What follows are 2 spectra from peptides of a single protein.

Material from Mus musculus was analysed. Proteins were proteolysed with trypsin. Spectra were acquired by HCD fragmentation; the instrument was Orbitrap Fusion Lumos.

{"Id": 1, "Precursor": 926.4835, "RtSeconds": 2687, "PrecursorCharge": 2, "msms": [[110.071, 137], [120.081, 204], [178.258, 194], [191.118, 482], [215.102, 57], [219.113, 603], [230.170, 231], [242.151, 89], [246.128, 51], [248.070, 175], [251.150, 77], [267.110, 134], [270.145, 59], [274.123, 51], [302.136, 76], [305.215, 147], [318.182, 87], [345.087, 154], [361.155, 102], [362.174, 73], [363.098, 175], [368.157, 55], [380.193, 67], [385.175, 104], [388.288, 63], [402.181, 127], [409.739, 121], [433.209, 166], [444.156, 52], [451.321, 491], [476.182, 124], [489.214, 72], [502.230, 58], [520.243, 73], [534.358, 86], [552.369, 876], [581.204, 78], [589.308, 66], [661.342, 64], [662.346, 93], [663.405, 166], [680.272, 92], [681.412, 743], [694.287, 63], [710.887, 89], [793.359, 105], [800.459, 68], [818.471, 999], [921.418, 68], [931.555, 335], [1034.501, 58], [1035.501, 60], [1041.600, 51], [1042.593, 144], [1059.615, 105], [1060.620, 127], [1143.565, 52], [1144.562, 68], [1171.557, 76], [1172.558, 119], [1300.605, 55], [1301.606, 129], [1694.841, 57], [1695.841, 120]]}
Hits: {"AFVDSC(+57.02)LQLHETK(+304.21)": 0.99}
Peak annotations:
110.071: immonium H
120.081: immonium F
191.118: a2
215.102: int(VD)
219.113: b2
242.151: int(LQ)
246.128: int(C(+57.02)L-28)
248.070: int(SC(+57.02))
251.150: int(LH)
267.110: int(HE)
274.123: int(C(+57.02)L)
302.136: int(VDS)
305.215: cleaved tag
318.182: b3
345.087: int(DSC(+57.02)-18)
361.155: int(SC(+57.02)L)
362.174: int(FVD)
363.098: int(DSC(+57.02))
368.157: int(HET)
380.193: int(LHE)
402.181: int(C(+57.02)LQ)
433.209: b4
451.321: y1
476.182: int(DSC(+57.02)L)
489.214: int(SC(+57.02)LQ)
502.230: b5-18
520.243: b5
534.358: y2-18
552.369: y2
663.405: y3-18
680.272: b6
681.412: y3
793.359: b7
800.459: y4-18
818.471: y4
921.418: b8
931.555: y5
1034.501: b9
1035.501: b9 iso1
1041.600: y6-18
1042.593: y6-17
1059.615: y6
1060.620: y6 iso1
1143.565: a10
1144.562: a10 iso1
1171.557: b10
1300.605: b11

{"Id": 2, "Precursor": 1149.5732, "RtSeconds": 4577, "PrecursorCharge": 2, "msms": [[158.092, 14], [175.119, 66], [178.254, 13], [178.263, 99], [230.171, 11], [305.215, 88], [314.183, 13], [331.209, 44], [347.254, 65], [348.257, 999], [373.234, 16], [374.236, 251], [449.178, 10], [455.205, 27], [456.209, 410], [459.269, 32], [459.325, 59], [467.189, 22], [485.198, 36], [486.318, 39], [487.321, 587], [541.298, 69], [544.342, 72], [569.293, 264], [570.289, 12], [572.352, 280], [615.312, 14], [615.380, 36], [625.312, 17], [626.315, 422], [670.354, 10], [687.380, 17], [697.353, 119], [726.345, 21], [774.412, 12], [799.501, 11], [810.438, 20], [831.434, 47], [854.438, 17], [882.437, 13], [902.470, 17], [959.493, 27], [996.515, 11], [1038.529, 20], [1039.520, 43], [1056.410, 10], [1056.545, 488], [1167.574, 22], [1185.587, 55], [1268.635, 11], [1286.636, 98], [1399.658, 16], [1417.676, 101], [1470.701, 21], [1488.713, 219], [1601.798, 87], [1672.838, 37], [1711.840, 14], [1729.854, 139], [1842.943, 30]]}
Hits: {"(+304.21)-C(+47.98)IGAIAMTEPGAGSDLQGVR": 0.90}
Peak annotations:
158.092: y1-17
175.119: y1
305.215: cleaved tag
314.183: y3-17
331.209: y3
456.209: b1
459.269: y4
485.198: int(PGAGSD)
541.298: a2
569.293: b2
572.352: y5
626.315: b3
670.354: y6-17
687.380: y6
697.353: b4
774.412: y7
810.438: b5
831.434: y8
902.470: y9
959.493: y10
1038.529: y11-18
1039.520: y11-17
1056.545: y11
1167.574: y12-18
1185.587: y12
1268.635: y13-18
1286.636: y13
1399.658: y14-18
1417.676: y14
1470.701: y15-18
1488.713: y15
1601.798: y16
1672.838: y17
1711.840: y18-18
1729.854: y18
1842.943: y19

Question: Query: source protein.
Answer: Long-chain specific acyl-CoA dehydrogenase, mitochondrial (Acadl, P51174).

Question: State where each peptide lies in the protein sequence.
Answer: CIGAIAMTEPGAGSDLQGVR (166-185), AFVDSCLQLHETK (346-358).

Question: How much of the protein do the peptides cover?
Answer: Covered residues: 33/430 (8%).